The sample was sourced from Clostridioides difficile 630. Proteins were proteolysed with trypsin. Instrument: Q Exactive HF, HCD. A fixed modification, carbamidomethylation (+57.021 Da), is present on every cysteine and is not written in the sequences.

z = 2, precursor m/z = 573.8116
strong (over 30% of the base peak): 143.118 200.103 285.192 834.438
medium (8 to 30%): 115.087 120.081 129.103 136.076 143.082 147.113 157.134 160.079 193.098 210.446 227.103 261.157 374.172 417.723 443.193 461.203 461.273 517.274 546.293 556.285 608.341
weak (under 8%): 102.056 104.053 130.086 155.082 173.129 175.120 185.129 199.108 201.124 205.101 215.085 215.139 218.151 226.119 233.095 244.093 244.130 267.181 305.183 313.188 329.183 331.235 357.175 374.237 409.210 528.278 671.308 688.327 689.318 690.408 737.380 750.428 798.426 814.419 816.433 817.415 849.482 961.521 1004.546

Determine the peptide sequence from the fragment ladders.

With a charge of 2+, the precursor at m/z 573.8116 amounts to 1145.609 Da as a neutral molecule.

y-ion ladder, read starting at the C-terminus, from H2O plus a proton (19.018):
y1 147.113: +128.095 = K
y2 261.157: +114.044 = N
y3 374.237: +113.080 = L/I
y4 461.273: +87.036 = S
y5 608.341: +147.068 = F
y6 737.380: +129.039 = E
y7 834.438: +97.058 = P
y9 1004.546: +170.108 = a gap that may be A + V, or G + L/I (this step gives no order)
From the last y ion to the whole peptide (MH+): 142.07 = perhaps A + A

b ladder as read from the N-terminus, with a proton (1.007) as the base:
b2 143.082: +142.075 = perhaps A + A
b3 200.103: +57.021 = G
b4 313.188: +113.085 = L/I

Partial sequence: [142.075 Da]GLPEFSLNK. L is written for L/I.

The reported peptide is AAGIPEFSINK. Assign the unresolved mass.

142.075: AA, 142.074 by calculation
Its calculated mass is 1145.608 Da, and the precursor gives 1145.609.

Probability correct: 0.99
Explained peaks: 147.113 [y1], 261.157 [y2], 374.237 [y3], 461.273 [y4], 608.341 [y5], 737.380 [y6], 834.438 [y7], 417.723 [y7++], 1004.546 [y9], 143.082 [b2], 200.103 [b3], 313.188 [b4], 129.103 [y1-H2O], 130.086 [y1-NH3], 244.130 [y2-NH3], 816.433 [y7-H2O], 817.415 [y7-NH3], 409.210 [y7-NH3++], 115.087 [a2], 285.192 [a4], 173.129 [int. SI-CO], 199.108 [int. PE-CO], 201.124 [int. SI], 227.103 [int. PE], 374.172 [int. PEF], 461.203 [int. PEFS], 688.327 [int. PEFSIN], 102.056 [imm(E)], 120.081 [imm(F)]